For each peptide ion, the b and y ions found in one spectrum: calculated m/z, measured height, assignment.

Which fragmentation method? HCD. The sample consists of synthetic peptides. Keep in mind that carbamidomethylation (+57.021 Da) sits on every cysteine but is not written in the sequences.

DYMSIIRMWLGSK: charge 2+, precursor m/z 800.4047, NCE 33
- 147.113[41%] <y1>
- 234.145[34%] <y2>
- 279.098[100%] <b2>
- 291.166[73%] <y3>
- 404.250[33%] <y4>
- 410.138[16%] <b3>
- 497.170[13%] <b4>
- 590.330[16%] <y5>
- 595.839[18%] <y10²⁺>
- 661.360[29%] <y11²⁺>
- 721.370[6%] <y6>
- 742.891[16%] <y12²⁺>
- 877.471[25%] <y7>
- 879.439[25%] <b7>
- 990.555[55%] <y8>
- 1010.480[24%] <b8>
- 1103.639[27%] <y9>
- 1190.671[80%] <y10>
- 1196.559[24%] <b9>
- 1309.643[17%] <b10>
- 1321.712[38%] <y11>
- 1366.665[21%] <b11>

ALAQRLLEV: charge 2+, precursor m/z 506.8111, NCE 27
- 118.086[14%] <y1>
- 185.128[39%] <b2>
- 247.129[14%] <y2>
- 256.166[6%] <b3>
- 327.208[6%] <b6²⁺>
- 360.213[3%] <y3>
- 383.750[5%] <b7²⁺>
- 414.751[6%] <y7²⁺>
- 448.272[11%] <b8²⁺>
- 471.293[3%] <y8²⁺>
- 540.325[7%] <b5>
- 629.398[9%] <y5>
- 653.409[18%] <b6>
- 757.457[21%] <y6>
- 766.493[55%] <b7>
- 828.494[100%] <y7>
- 895.536[30%] <b8>
- 941.578[2%] <y8>

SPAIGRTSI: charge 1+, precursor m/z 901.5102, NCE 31
- 185.092[13%] <b2>
- 256.129[100%] <b3>
- 320.182[5%] <y3>
- 369.213[33%] <b4>
- 426.235[14%] <b5>
- 476.283[8%] <y4>
- 533.304[17%] <y5>
- 582.336[64%] <b6>
- 646.388[8%] <y6>
- 683.383[21%] <b7>
- 717.425[14%] <y7>
- 770.416[32%] <b8>
- 814.478[13%] <y8>

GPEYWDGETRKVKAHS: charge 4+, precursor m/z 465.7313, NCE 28
- 106.050[20%] <y1>
- 155.081[44%] <b2>
- 243.109[8%] <y2>
- 271.158[2%] <y5²⁺>
- 284.124[26%] <b3>
- 309.523[14%] <y8³⁺>
- 314.146[4%] <y3>
- 371.544[40%] <y10³⁺>
- 409.886[12%] <y11³⁺>
- 413.256[9%] <y7²⁺>
- 442.241[5%] <y4>
- 463.780[23%] <y8²⁺>
- 471.913[27%] <y12³⁺>
- 526.267[49%] <y13³⁺>
- 528.301[10%] <y9²⁺>
- 541.309[3%] <y5>
- 556.812[76%] <y10²⁺>
- 569.281[21%] <y14³⁺>
- 601.632[3%] <y15³⁺>
- 614.326[100%] <y11²⁺>
- 633.267[3%] <b5>
- 707.365[54%] <y12²⁺>
- 788.897[4%] <y13²⁺>

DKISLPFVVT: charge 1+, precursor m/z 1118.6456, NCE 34
- 120.066[2%] <y1>
- 219.134[6%] <y2>
- 244.129[42%] <b2>
- 318.202[9%] <y3>
- 357.213[62%] <b3>
- 444.245[70%] <b4>
- 465.271[3%] <y4>
- 557.329[96%] <b5>
- 562.324[100%] <y5>
- 654.382[9%] <b6>
- 675.408[15%] <y6>
- 801.451[13%] <b7>
- 900.519[39%] <b8>
- 999.587[21%] <b9>